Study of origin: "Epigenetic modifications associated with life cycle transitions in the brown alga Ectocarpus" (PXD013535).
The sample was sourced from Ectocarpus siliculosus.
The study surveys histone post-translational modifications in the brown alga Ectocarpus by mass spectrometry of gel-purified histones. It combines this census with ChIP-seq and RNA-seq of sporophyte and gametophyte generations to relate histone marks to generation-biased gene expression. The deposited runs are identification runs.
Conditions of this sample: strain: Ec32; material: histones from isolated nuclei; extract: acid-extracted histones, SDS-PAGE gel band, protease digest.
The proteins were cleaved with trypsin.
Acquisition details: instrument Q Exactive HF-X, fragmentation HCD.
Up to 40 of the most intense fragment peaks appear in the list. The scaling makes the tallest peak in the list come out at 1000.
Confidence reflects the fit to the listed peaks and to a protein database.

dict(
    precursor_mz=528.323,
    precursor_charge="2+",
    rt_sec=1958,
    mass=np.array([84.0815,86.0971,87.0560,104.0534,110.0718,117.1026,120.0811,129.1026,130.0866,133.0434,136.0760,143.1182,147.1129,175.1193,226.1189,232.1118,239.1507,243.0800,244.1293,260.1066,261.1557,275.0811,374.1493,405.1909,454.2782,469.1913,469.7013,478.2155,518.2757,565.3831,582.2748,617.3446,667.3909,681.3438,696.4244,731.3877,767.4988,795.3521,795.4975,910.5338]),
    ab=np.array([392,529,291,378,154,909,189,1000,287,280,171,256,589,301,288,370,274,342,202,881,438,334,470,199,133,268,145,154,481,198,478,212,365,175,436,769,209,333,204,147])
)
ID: VRPVLMVNK - 0.99
Bond coverage: 4 of 8
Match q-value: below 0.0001
Order not fixed by the main ion series: V1-L5
Identified fragments:
84.0815: imm(K-NH3)
86.0971: imm(L/I)
87.0560: imm(N)
104.0534: imm(M)
129.1026: y1-H2O
130.0866: y1-NH3
147.1129: y1
239.1507: b2-NH3
244.1293: y2-NH3
261.1557: y2
565.3831: b5
696.4244: b6
767.4988: a7
795.4975: b7
Likely also present: VC[Carbamidomethyl]NVLM[Oxidation]M[Oxidation]R [z=2] - y1 175.1193, b2 260.1066, b3 374.1493, y3 469.1913, y4 582.2748, y5 681.3438